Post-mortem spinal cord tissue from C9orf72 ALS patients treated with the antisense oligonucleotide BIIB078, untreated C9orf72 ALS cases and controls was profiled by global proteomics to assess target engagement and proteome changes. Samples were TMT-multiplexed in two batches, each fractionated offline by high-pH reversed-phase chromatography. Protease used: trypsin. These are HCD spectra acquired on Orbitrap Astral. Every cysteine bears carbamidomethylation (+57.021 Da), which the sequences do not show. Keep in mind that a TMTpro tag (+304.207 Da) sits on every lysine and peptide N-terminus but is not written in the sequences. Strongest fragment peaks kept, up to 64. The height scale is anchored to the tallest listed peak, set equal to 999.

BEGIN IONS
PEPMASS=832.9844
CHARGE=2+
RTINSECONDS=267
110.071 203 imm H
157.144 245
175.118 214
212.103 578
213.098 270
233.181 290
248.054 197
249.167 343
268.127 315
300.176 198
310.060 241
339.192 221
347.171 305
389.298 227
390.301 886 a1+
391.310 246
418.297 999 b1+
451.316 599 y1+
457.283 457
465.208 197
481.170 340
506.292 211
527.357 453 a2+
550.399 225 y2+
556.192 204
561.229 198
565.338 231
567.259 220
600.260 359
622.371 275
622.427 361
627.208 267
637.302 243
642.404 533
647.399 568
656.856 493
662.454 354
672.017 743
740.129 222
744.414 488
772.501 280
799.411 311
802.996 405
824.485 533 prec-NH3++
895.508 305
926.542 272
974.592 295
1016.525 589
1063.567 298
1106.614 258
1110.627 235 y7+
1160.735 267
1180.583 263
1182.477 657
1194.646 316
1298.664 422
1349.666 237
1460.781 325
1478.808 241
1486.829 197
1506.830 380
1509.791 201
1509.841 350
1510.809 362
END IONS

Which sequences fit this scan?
{"LHSLCEAVK": "highly likely"}